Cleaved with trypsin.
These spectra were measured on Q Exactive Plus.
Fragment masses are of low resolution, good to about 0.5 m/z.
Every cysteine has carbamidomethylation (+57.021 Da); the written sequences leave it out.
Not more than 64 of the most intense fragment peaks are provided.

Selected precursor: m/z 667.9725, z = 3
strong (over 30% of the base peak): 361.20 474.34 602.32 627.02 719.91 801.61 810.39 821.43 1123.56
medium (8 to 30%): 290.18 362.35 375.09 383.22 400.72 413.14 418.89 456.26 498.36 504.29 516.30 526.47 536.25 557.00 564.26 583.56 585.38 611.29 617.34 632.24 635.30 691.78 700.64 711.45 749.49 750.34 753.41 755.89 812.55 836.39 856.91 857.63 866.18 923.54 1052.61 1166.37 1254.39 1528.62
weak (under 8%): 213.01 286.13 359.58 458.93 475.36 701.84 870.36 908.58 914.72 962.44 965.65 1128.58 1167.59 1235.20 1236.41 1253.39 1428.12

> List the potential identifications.
GETIYVSGDDESFQIADR, 0.99

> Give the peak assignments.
{"y2": 290.18, "y3": 361.20, "y3 iso1": 362.35, "b4-H2O": 383.22, "y7²⁺": 418.89, "y4-H2O": 456.26, "y4": 474.34, "y4 iso1": 475.36, "a5": 536.25, "b5": 564.26, "b11²⁺": 583.56, "y5-NH3": 585.38, "y5": 602.32, "y11²⁺": 627.02, "a6": 635.30, "b13-H2O²⁺": 691.78, "b13²⁺": 700.64, "y13²⁺": 719.91, "y6": 749.49, "b7": 750.34, "b14-H2O²⁺": 755.89, "y14²⁺": 801.61, "b15-H2O²⁺": 812.55, "b15²⁺": 821.43, "y7": 836.39, "b16²⁺": 856.91, "y16²⁺": 908.58, "b17²⁺": 914.72, "y8": 965.65, "b11": 1166.37, "b12": 1253.39, "b14": 1528.62}